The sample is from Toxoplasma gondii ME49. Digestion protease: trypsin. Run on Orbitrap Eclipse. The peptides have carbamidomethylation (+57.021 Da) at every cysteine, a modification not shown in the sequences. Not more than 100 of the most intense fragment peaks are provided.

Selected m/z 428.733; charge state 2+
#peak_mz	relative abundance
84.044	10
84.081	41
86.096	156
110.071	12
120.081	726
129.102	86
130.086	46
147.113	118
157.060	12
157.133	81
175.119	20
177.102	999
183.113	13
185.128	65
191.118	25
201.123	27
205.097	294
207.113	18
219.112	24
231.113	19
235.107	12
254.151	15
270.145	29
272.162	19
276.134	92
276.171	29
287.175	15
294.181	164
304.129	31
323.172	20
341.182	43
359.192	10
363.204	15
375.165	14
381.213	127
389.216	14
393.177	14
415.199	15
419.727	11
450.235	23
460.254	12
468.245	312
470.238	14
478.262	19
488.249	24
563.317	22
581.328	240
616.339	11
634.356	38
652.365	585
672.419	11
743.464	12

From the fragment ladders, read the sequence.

The precursor, m/z 428.733 with charge state 2+, has neutral mass 855.451 Da.

y ladder as read from the C-terminus, with water plus a proton (19.018) as the base:
y1 147.113: +128.095 = K
y2 294.181: +147.068 = F
y3 381.213: +87.032 = S
y4 468.245: +87.032 = S
y5 581.328: +113.083 = L/I
y6 652.365: +71.037 = A
MH+ minus the last y ion: 204.09 = a gap that fits F + G (order open)

b ions, from the N-terminus, starting at a proton (1.007):
b2 205.097: +204.090 = a gap that fits F + G (order open)
b3 276.134: +71.037 = A
b4 389.216: +113.082 = L/I

These steps get as far as [204.090]ALSSFK, leaving the gaps open. L stands for leucine or isoleucine, which have the same mass.

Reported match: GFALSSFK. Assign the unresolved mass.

GF accounts for the 204.090 gap (calc. 204.090).
Its calculated mass is 855.449 Da, and the precursor gives 855.451.

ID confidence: confident, 99%
Explained peaks:
m/z 177.102: a(2)
m/z 120.081: imm F
m/z 652.365: y(6)
m/z 468.245: y(4)
m/z 205.097: b(2)
m/z 581.328: y(5)
m/z 294.181: y(2)
m/z 86.096: imm L/I
m/z 381.213: y(3)
m/z 147.113: y(1)
m/z 276.134: b(3)
m/z 129.102: y(1)-H2O
m/z 157.133: int AL-CO
m/z 185.128: int AL
m/z 130.086: y(1)-NH3
m/z 84.081: imm K-NH3
m/z 634.356: y(6)-H2O
m/z 276.171: y(2)-H2O
m/z 201.123: int LS
m/z 191.118: int FA-CO
m/z 219.112: int FA
m/z 450.235: y(4)-H2O
m/z 563.317: y(5)-H2O
m/z 272.162: int ALS
m/z 207.113: int SF-CO
m/z 254.151: int ALS-H2O
m/z 363.204: y(3)-H2O
m/z 389.216: b(4)
m/z 183.113: int LS-H2O
m/z 235.107: int SF
m/z 419.727: parent-H2O^2+
m/z 359.192: int ALSS